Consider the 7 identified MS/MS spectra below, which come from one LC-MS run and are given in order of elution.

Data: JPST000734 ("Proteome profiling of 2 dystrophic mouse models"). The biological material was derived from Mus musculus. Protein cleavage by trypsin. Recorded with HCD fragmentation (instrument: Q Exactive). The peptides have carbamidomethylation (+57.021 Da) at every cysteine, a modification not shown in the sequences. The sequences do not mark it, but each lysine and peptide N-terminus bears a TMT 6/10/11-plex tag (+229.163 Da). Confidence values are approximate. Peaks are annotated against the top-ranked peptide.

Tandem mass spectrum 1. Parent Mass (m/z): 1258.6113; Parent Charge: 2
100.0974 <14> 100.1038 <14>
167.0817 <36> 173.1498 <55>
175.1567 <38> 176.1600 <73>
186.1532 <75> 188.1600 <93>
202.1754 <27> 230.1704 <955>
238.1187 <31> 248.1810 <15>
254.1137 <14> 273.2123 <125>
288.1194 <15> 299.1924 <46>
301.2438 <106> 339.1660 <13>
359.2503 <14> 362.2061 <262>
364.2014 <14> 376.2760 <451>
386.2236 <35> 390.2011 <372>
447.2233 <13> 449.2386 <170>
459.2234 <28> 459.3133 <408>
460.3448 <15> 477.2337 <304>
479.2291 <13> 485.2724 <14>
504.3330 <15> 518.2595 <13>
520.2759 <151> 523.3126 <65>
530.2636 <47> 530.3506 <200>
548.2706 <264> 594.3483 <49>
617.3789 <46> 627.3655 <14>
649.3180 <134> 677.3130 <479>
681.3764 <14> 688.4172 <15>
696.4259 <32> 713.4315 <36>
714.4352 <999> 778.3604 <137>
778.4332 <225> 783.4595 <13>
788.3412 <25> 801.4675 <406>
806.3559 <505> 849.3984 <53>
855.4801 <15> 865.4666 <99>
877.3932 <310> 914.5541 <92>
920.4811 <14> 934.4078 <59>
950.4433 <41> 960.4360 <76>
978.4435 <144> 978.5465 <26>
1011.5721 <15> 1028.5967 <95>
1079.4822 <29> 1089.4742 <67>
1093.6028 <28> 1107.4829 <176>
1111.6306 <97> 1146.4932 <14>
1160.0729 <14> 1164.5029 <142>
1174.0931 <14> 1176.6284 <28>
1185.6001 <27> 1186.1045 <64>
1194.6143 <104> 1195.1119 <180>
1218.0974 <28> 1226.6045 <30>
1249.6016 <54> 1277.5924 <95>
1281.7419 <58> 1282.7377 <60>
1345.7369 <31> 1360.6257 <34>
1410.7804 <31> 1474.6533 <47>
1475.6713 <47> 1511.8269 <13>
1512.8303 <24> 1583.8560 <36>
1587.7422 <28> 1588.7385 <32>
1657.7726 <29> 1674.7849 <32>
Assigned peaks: 376.2760 y1 +K, 523.3126 y2 +M(+15.99), 594.3483 y3 +A, 681.3764 y4 +S, 778.4332 y5 +P, 865.4666 y6 +S, 978.5465 y7 +L, 390.2011 b1 +C, 477.2337 b2 +S, 548.2706 b3 +A, 677.3130 b4 +E, 806.3559 b5 +E, 877.3932 b6 +A, 978.4435 b7 +T, 1107.4829 b8 +E, 1164.5029 b9 +G, 1277.5924 b10 +L, 359.2503 y1-17, 459.3133 y2-64, 530.3506 y3-64, 617.3789 y4-64, 714.4352 y5-64, 801.4675 y6-64, 914.5541 y7-64, 1028.5967 y8-64, 1345.7369 y11-64, 459.2234 b2-18, 530.2636 b3-18, 788.3412 b5-18, 960.4360 b7-18, 1089.4742 b8-18, 1146.4932 b9-18, 1360.6257 b11-64, 1674.7849 b14-64, 362.2061 a1, 449.2386 a2, 520.2759 a3, 649.3180 a4, 778.3604 a5, 849.3984 a6, 950.4433 a7, 1079.4822 a8, 1226.6045 parent-64(2+), 1249.6016 parent-18(2+), 288.1194 internal SAE, 230.1704 intact tag
Likeliest peptide: CSAEEATEGLM(+15.99)NLSPSAM(+15.99)K (0.99)
Error: +2.8 ppm; Matched intensity: 80%; Observed mass: 2515.208 Da; Order not shown by the fragments: M11-N12

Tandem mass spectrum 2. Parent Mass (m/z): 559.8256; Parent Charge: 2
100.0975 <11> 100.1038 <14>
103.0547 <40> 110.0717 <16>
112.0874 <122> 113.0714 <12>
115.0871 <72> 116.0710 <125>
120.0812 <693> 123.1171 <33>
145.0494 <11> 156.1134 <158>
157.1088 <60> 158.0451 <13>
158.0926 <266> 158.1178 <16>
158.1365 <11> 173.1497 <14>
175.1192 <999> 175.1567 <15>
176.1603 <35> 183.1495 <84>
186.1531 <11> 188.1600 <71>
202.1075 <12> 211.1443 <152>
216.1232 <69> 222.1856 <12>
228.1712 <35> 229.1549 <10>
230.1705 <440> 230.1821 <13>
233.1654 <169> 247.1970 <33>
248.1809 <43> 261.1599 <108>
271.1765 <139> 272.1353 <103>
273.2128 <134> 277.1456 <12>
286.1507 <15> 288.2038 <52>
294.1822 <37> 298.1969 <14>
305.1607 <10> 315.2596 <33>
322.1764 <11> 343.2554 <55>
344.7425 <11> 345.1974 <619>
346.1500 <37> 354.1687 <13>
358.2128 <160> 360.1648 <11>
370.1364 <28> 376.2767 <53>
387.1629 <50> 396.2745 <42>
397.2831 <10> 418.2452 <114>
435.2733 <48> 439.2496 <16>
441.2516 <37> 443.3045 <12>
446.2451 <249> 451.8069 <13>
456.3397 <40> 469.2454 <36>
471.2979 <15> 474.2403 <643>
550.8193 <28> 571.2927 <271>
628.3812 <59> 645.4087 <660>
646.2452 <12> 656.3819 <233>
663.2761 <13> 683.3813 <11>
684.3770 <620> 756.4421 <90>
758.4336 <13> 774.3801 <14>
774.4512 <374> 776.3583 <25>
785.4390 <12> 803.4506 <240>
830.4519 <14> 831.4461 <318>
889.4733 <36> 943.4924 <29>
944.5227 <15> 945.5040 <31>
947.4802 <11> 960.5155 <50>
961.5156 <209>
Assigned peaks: 175.1192 y1 +R, 288.2038 y2 +L, 435.2733 y3 +F, 645.4087 y5 +PL, 774.4512 y6 +E, 345.1974 b1 +D, 474.2403 b2 +E, 571.2927 b3 +P, 684.3770 b4 +L, 831.4461 b5 +F, 944.5227 b6 +L, 157.1088 y1-18, 158.0926 y1-17, 271.1765 y2-17, 418.2452 y3-17, 628.3812 y5-17, 756.4421 y6-18, 446.2451 a2, 656.3819 a4, 803.4506 a5, 550.8193 parent-18(2+), 183.1495 internal PL-28, 211.1443 internal PL, 233.1654 internal LF-28, 261.1599 internal LF, 358.2128 internal PLF, 471.2979 internal PLFL, 112.0874 imm R-17, 120.0812 imm F, 230.1705 intact tag
Likeliest peptide: DEPLFLR (0.99)
Error: +2.9 ppm; Matched intensity: 78%; Observed mass: 1117.637 Da; Order not shown by the fragments: none

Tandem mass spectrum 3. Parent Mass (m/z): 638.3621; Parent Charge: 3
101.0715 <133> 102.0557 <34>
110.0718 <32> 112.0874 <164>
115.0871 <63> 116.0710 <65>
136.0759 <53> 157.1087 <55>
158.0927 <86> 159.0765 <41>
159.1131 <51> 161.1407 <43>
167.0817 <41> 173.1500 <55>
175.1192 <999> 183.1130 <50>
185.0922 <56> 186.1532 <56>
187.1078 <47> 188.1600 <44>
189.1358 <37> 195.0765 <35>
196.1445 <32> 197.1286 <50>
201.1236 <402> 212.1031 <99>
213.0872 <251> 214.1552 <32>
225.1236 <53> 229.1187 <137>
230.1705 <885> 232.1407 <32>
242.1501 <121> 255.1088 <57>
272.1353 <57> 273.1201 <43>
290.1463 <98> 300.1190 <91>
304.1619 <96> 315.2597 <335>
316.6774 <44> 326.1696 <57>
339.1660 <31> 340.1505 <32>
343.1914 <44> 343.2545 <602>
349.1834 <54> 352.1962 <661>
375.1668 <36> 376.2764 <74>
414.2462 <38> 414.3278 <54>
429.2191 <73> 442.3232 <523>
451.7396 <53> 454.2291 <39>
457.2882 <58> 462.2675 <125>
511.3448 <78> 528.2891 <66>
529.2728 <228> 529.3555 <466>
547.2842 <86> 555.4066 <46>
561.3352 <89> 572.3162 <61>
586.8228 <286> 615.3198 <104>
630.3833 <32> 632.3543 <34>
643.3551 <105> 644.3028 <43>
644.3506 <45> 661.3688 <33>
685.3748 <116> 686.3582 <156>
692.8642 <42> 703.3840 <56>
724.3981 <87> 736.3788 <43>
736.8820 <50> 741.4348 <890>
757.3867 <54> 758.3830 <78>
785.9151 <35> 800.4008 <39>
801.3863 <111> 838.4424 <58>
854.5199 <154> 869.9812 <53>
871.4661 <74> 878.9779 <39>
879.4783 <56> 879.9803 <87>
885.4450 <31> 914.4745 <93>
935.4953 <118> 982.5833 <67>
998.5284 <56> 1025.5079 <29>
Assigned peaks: 175.1192 y1 +R, 290.1463 y2 +D, 632.3543 y5 +SVR, 316.6774 y5(2+), 703.3840 y6 +A, 352.1962 y6(2+), 586.8228 y10(2+), 692.8642 y12(2+) +PD, 736.3788 y13(2+) +S, 785.9151 y14(2+) +V, 343.2545 b1 +I, 442.3232 b2 +V, 529.3555 b3 +S, 741.4348 b5 +PD, 854.5199 b6 +L, 982.5833 b7 +Q, 869.9812 b14(2+), 157.1087 y1-18, 158.0927 y1-17, 272.1353 y2-18, 273.1201 y2-17, 429.2191 y3-17, 528.2891 y4-17, 615.3198 y5-17, 685.3748 y6-18, 686.3582 y6-17, 343.1914 y6-18(2+), 800.4008 y7-18, 801.3863 y7-17, 914.4745 y8-17, 511.3448 b3-18, 315.2597 a1, 414.3278 a2, 159.0765 internal AS, 159.1131 internal VS-28, 167.0817 internal SP-18, 185.0922 internal SP, 187.1078 internal VS, 201.1236 internal DL-28, 213.0872 internal PD, 214.1552 internal LQ-28, 229.1187 internal DL, 242.1501 internal LQ, 300.1190 internal SPD, 326.1696 internal PDL, 414.2462 internal ASVR, 454.2291 internal PDLQ, 101.0715 imm Q, 112.0874 imm R-17, 230.1705 intact tag, 736.8820 y13(2+) M+1
Likeliest peptide: IVSPDLQLDASVRDR (0.99)
Error: +3.3 ppm; Matched intensity: 76%; Observed mass: 1912.064 Da; Order not shown by the fragments: P4-D5, L8-D9, S11-R13

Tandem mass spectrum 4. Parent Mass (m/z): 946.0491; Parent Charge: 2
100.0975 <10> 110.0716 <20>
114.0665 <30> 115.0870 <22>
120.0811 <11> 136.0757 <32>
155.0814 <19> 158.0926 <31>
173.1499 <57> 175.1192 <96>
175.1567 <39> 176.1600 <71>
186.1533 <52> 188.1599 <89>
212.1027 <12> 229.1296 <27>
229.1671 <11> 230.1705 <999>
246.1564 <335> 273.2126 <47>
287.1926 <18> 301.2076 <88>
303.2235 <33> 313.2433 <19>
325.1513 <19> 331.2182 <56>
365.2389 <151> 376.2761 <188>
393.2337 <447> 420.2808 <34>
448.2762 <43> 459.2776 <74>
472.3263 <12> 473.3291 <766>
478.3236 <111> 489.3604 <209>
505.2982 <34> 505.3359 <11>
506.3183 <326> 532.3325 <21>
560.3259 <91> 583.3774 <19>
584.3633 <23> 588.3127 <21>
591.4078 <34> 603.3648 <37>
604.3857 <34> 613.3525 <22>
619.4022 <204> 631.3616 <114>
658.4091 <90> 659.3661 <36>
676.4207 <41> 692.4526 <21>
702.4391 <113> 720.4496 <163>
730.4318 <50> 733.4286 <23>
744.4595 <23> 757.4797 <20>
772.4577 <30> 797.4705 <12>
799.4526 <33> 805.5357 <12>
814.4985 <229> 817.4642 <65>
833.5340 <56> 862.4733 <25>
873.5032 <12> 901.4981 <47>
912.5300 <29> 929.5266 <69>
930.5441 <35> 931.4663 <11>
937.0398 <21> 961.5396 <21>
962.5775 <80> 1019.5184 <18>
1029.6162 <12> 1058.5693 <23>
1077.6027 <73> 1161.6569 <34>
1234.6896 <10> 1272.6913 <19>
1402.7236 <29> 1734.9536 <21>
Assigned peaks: 376.2761 y1 +K, 489.3604 y2 +L, 604.3857 y3 +D, 733.4286 y4 +E, 862.4733 y5 +E, 961.5396 y6 +V, 1161.6569 y8 +SI, 331.2182 b1 +T, 459.2776 b2 +Q, 560.3259 b3 +T, 631.3616 b4 +A, 730.4318 b5 +V, 817.4642 b6 +S, 930.5441 b7 +I, 1029.6162 b8 +V, 1402.7236 b11 +EED, 613.3525 b4-18, 799.4526 b6-18, 912.5300 b7-18, 303.2235 a1, 532.3325 a3, 603.3648 a4, 702.4391 a5, 937.0398 parent-18(2+), 230.1705 intact tag
Likeliest peptide: TQTAVSIVEEDLK (0.99)
Error: +6.4 ppm; Matched intensity: 34%; Observed mass: 1890.084 Da; Order not shown by the fragments: none

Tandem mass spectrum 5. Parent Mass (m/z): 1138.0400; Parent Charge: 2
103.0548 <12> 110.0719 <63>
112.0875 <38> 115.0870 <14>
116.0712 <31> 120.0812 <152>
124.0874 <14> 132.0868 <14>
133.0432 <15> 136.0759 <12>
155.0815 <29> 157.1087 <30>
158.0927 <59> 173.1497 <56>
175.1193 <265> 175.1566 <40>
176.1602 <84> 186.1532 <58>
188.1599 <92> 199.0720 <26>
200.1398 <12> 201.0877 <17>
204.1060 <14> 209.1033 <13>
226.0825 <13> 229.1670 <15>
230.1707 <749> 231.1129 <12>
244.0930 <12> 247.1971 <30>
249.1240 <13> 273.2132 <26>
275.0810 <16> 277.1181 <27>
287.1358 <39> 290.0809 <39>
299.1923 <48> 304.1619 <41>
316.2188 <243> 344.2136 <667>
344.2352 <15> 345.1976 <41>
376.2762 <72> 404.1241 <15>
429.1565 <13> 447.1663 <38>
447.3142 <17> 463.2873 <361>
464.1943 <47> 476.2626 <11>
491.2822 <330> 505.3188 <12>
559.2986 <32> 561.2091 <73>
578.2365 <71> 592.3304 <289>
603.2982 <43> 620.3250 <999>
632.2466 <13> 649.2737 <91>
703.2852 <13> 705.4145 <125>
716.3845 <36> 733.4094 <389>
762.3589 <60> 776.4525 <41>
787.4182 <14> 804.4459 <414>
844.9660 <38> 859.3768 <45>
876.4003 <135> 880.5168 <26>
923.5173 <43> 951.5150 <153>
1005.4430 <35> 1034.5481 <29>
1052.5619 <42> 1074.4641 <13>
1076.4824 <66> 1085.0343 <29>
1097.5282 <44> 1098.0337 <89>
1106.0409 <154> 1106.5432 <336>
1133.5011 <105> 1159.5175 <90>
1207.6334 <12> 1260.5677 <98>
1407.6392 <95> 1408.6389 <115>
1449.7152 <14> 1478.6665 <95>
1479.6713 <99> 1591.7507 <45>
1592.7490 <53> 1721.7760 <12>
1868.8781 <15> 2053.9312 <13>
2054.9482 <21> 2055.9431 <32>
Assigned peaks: 175.1193 y1 +R, 304.1619 y2 +E, 464.1943 y3 +C, 578.2365 y4 +N, 649.2737 y5 +A, 762.3589 y6 +L, 876.4003 y7 +N, 1005.4430 y8 +E, 1076.4824 y9 +A, 344.2136 b1 +N, 491.2822 b2 +F, 620.3250 b3 +E, 733.4094 b4 +L, 804.4459 b5 +A, 951.5150 b6 +F, 1052.5619 b7 +T, 157.1087 y1-18, 158.0927 y1-17, 287.1358 y2-17, 447.1663 y3-17, 561.2091 y4-17, 632.2466 y5-17, 859.3768 y7-17, 1159.5175 y10-64, 1260.5677 y11-64, 1407.6392 y12-64, 1478.6665 y13-64, 1591.7507 y14-64, 603.2982 b3-17, 716.3845 b4-17, 787.4182 b5-17, 1034.5481 b7-18, 1449.7152 b11-64, 316.2188 a1, 463.2873 a2, 592.3304 a3, 705.4145 a4, 776.4525 a5, 923.5173 a6, 1106.0409 parent-64(2+), 201.0877 internal AE, 226.0825 internal EN-18, 231.1129 internal FT-18, 244.0930 internal EN, 249.1240 internal FT, 275.0810 internal NC, 277.1181 internal FE, 290.0809 internal CE, 404.1241 internal NCE, 112.0875 imm R-17, 120.0812 imm F, 133.0432 imm C(cam), 230.1707 intact tag, 1106.5432 parent-64(2+) M+1, 1408.6389 y12-64 M+1, 1479.6713 y13-64 M+1, 1592.7490 y14-64 M+1
Likeliest peptide: NFELAFTM(+15.99)AENLANCER (0.99)
Error: +1.9 ppm; Matched intensity: 85%; Observed mass: 2274.065 Da; Order not shown by the fragments: none

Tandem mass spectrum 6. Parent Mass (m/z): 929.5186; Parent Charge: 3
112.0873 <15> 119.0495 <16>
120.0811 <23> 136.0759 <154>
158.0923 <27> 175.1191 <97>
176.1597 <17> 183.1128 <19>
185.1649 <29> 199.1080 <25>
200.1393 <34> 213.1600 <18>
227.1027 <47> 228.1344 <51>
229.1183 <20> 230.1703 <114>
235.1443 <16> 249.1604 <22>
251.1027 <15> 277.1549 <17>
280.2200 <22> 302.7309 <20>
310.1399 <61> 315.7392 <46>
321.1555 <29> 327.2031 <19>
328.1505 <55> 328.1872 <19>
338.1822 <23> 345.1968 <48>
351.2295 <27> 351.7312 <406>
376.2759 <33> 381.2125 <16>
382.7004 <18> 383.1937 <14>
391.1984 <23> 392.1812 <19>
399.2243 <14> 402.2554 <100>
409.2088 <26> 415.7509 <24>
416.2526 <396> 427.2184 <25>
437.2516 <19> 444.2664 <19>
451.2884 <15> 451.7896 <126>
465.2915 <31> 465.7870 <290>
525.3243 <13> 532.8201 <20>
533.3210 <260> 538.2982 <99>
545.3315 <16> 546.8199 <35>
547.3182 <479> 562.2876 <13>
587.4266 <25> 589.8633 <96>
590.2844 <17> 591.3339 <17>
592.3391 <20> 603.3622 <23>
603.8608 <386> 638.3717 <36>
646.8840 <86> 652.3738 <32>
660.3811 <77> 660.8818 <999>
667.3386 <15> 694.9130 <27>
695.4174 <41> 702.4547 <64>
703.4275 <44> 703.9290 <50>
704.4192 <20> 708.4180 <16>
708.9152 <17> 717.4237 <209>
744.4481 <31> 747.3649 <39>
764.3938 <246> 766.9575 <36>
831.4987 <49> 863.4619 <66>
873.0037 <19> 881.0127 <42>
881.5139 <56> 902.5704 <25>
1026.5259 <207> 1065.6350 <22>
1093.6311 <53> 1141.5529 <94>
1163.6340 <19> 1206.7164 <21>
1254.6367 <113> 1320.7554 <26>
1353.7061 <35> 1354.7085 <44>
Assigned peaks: 175.1191 y1 +R, 338.1822 y2 +Y, 437.2516 y3 +V, 538.2982 y4 +T, 667.3386 y5 +E, 764.3938 y6 +P, 382.7004 y6(2+), 863.4619 y7 +V, 1026.5259 y8 +Y, 1141.5529 y9 +D, 1254.6367 y10 +L, 1353.7061 y11 +V, 587.4266 b1 +K, 702.4547 b2 +D, 351.7312 b2(2+), 831.4987 b3 +E, 416.2526 b3(2+), 465.7870 b4(2+) +V, 1093.6311 b5 +Y, 547.3182 b5(2+), 1206.7164 b6 +L, 603.8608 b6(2+), 1320.7554 b7 +N, 660.8818 b7(2+), 717.4237 b8(2+) +L, 766.9575 b9(2+) +V, 881.0127 b11(2+) +LD, 158.0923 y1-17, 321.1555 y2-17, 747.3649 y6-17, 652.3738 b7-17(2+), 708.4180 b8-18(2+), 708.9152 b8-17(2+), 1065.6350 a5, 185.1649 internal LV-28, 199.1080 internal PE-28, 200.1393 internal LN-28, 213.1600 internal LV, 227.1027 internal PE, 228.1344 internal LN, 229.1183 internal EV, 249.1604 internal YL-28, 277.1549 internal YL, 310.1399 internal PET-18, 327.2031 internal NLV, 328.1505 internal PET, 328.1872 internal VLD, 391.1984 internal YLN, 392.1812 internal EVY, 427.2184 internal VPET, 590.2844 internal PETVY, 112.0873 imm R-17, 136.0759 imm Y, 230.1703 intact tag, 881.5139 b11(2+) M+1, 1354.7085 y11 M+1
Likeliest peptide: KDEVYLNLVLDYVPETVYR (0.99)
Error: +1.1 ppm; Matched intensity: 77%; Observed mass: 2785.534 Da; Order not shown by the fragments: none

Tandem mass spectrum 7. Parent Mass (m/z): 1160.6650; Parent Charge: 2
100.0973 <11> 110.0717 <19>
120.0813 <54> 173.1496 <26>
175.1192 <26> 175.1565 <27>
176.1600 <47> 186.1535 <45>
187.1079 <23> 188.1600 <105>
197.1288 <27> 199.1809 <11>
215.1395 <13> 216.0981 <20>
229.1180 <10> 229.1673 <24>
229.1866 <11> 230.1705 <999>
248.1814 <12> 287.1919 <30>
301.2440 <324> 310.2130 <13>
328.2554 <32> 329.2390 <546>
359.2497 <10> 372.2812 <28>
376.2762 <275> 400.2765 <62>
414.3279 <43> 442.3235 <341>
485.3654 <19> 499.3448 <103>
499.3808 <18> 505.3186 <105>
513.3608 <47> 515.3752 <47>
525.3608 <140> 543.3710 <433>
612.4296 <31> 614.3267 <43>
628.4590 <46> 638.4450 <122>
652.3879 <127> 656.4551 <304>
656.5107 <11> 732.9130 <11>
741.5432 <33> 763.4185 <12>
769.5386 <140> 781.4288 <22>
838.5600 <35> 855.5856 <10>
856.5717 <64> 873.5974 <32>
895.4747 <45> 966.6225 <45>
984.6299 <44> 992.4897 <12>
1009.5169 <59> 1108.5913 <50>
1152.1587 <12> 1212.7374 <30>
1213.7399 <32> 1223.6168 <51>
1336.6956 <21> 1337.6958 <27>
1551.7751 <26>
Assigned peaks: 376.2762 y1 +K, 505.3186 y2 +E, 652.3879 y3 +F, 781.4288 y4 +E, 895.4747 y5 +N, 1009.5169 y6 +N, 1108.5913 y7 +V, 1223.6168 y8 +D, 1336.6956 y9 +I, 1551.7751 y11 +SQ, 329.2390 b1 +V, 442.3235 b2 +L, 543.3710 b3 +T, 656.4551 b4 +L, 769.5386 b5 +L, 856.5717 b6 +S, 984.6299 b7 +Q, 1212.7374 b9 +ID, 359.2497 y1-17, 763.4185 y4-18, 992.4897 y6-17, 525.3608 b3-18, 638.4450 b4-18, 838.5600 b6-18, 966.6225 b7-18, 301.2440 a1, 414.3279 a2, 515.3752 a3, 628.4590 a4, 741.5432 a5, 1152.1587 parent-17(2+), 197.1288 internal LT-18, 215.1395 internal LT, 216.0981 internal SQ, 229.1180 internal ID, 120.0813 imm F, 230.1705 intact tag, 1213.7399 b9 M+1, 1337.6958 y9 M+1
Likeliest peptide: VLTLLSQIDVNNEFEK (0.99)
Error: +2.7 ppm; Matched intensity: 84%; Observed mass: 2319.315 Da; Order not shown by the fragments: none